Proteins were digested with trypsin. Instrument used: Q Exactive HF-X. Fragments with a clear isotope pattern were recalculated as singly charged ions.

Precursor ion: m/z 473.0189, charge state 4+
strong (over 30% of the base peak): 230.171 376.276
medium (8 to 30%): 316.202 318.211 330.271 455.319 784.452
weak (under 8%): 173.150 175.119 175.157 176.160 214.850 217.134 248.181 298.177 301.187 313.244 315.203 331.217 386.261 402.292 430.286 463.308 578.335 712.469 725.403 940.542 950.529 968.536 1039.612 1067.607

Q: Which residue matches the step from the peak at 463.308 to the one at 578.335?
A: Gap: 115.027 | Match: aspartate (D) | Residue mass: 115.027

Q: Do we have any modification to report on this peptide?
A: Modified: yes (a TMT 6/10/11-plex tag on the N-terminus and a TMT 6/10/11-plex tag on K13).

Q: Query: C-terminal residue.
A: K, that is, lysine.

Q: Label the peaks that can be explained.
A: 376.28 y(1) +K[TMT6plex], 463.31 y(2) +S, 578.34 y(3) +D, 725.40 y(4) +F, 784.45 b(5), 968.54 b(7) +PS, 1067.61 b(8) +V, 950.53 b(7)-H2O, 940.54 a(7), 1039.61 a(8), 230.17 intact tag

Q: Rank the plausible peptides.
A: [TMT6plex]-SRPVDPSVPFDSK[TMT6plex]
Confidence: high, 99%

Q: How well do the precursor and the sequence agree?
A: Theory gives m/z 473.0188; the error is then +0.3 ppm.

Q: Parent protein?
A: NADPH:adrenodoxin oxidoreductase, mitochondrial (FDXR, P22570), residues 364 to 376.

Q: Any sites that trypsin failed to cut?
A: Zero.